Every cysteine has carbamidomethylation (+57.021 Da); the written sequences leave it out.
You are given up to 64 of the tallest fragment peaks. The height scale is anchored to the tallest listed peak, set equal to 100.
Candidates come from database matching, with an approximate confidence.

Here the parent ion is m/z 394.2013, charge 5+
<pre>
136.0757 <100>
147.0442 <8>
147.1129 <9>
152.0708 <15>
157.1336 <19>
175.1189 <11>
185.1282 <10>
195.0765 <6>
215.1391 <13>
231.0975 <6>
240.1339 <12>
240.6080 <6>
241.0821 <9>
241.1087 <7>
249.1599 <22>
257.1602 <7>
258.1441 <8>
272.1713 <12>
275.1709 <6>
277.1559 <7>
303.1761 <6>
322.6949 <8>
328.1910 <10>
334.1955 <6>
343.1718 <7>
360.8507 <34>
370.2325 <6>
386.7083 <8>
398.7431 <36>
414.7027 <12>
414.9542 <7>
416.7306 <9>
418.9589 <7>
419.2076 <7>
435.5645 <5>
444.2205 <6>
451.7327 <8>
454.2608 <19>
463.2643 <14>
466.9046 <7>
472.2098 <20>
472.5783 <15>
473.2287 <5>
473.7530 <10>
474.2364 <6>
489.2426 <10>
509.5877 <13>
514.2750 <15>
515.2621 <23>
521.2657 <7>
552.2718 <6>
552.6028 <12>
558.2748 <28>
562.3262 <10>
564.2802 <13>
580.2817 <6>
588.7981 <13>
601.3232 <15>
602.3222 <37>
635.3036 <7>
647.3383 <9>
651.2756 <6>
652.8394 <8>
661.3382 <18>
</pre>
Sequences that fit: {"YLEEQKTENGKDKEQK": "almost certain"}
Modifications: none | Matched intensity: 29% | Measured neutral mass: 1965.970 Da
Assignments: imm Y = 136.0757, y1 = 147.1129, a2 = 249.1599, y2-18 = 257.1602, y2-17 = 258.1441, y2 = 275.1709, b2 = 277.1559, y7(2+) = 416.7306, y11(3+) = 435.5645, y8(2+) = 473.7530, y13(3+) = 521.2657, y14(3+) = 564.2802, y10-17(2+) = 580.2817, y10(2+) = 588.7981, y5 = 647.3383, y11(2+) = 652.8394

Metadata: Taxonomy: Homo sapiens. Experimental condition: strain: HEK293T; material: cells. Proteolytic enzyme: trypsin. Ion dissociation was performed by HCD.